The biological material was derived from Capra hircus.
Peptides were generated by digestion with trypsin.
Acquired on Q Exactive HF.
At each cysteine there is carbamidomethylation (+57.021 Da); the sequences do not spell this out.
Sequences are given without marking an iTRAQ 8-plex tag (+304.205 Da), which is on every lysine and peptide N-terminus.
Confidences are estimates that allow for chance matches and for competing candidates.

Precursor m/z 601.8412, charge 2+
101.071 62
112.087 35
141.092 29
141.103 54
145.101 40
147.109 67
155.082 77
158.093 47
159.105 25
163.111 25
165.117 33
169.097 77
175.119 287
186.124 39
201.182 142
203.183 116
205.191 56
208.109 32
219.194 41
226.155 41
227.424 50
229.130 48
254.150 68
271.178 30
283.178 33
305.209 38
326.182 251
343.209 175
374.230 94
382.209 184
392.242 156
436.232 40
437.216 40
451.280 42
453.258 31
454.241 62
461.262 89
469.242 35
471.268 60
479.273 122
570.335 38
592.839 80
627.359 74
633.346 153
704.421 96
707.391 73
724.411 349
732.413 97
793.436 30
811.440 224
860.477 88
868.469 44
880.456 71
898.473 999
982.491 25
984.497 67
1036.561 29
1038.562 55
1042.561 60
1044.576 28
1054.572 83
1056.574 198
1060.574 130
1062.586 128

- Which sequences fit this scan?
  - SSPGVQPAR 99%

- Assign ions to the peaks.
  724.411	y7
175.119	y1
326.182	y3-NH3
811.440	y8
382.209	int(PGVQ)
343.209	y3
392.242	b1
633.346	b4
479.273	b2
732.413	b5
704.421	a5
461.262	b2-H2O
860.477	b6
592.839	p-H2O 2+
155.082	int(PG)
169.097	int(PA)
627.359	y6
707.391	y7-NH3
254.150	int(PGV)
454.241	y4-NH3
101.071	Q immonium
471.268	y4
141.103	int(PA-CO)
229.130	y2-NH3
158.093	y1-NH3
451.280	a2
570.335	y5
112.087	R-NH3 immonium
453.258	y4-H2O
793.436	y8-H2O

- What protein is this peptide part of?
  Pigment epithelium-derived factor (SERPINF1, Q95121, Bos taurus), residues 371 to 379; the same sequence is also encoded elsewhere (other genes: 3).

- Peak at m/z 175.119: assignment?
  m/z 175.119 = y1; the last residue (R), charge 1+.

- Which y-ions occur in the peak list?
  y1, y3, y4, y5, y6, y7 and y8.

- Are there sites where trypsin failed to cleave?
  The peptide contains none.